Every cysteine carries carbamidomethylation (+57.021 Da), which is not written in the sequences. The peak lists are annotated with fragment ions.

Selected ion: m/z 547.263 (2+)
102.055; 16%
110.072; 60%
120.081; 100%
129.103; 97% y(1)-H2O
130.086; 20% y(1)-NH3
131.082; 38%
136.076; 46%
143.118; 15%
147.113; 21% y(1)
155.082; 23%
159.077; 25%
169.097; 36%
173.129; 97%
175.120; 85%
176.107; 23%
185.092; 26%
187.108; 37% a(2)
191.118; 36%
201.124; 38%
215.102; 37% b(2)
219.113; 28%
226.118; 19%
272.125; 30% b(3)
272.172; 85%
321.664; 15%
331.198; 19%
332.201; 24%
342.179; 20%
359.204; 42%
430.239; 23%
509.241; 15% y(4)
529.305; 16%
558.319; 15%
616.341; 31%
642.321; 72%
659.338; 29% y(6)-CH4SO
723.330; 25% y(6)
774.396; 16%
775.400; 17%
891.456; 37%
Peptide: VDGVDVM[Oxidation]NTK
How sure: very likely, 90%
PTMs: oxidation on M7
Elemental formula: C44H76N12O18S
Calculated monoisotopic mass: 1092.5121 Da
Intensity explained: 21%
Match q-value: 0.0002
Source protein: Glucose-6-phosphate isomerase (pgi-1, Q7S986)
Protein positions: 122-131
Species: Neurospora crassa
Measured neutral mass: 1092.511 Da
Stretches of unproven order: V1-D2, D5-V6, M7-T9

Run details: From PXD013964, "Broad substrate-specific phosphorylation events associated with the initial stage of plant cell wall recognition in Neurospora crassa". Taxon: Neurospora crassa. Sample conditions: strain: FGSC 2489; genotype: wild type; medium: Vogel's salts, pre-grown on 2% sucrose; treatment: D-galacturonic acid + L-rhamnose; dose: 1 mM each; time: 2 minute. Digestion was done with trypsin. Mass spectrometer used: Q Exactive.